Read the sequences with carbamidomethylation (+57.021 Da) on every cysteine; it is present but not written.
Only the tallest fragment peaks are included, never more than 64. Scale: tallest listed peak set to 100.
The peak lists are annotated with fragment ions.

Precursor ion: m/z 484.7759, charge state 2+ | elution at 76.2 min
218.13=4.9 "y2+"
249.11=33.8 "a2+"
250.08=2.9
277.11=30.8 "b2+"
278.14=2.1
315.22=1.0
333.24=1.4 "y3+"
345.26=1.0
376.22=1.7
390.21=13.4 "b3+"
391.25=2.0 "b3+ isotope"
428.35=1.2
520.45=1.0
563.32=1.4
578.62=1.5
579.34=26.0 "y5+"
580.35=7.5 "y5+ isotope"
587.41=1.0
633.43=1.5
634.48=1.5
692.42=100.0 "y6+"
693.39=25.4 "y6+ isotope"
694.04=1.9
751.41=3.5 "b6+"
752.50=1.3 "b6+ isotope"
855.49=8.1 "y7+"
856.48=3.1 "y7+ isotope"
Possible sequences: {"IYLVFDAK": 0.99}
Precursor error: -0.6 ppm; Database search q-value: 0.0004; Observed mass: 967.537 Da

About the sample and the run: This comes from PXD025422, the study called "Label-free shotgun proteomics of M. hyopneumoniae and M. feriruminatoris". The study covers Mesomycoplasma hyopneumoniae 232 and Mycoplasma feriruminatoris. Conditions of this sample: strain: 232; material: cells; medium: Hayflick medium without glucose with 0.5% sodium pyruvate; time: 48 h growth. The proteins were cleaved with trypsin. Instrument: LTQ Orbitrap Velos, CID. Fragment masses are of low resolution, good to about 0.5 m/z.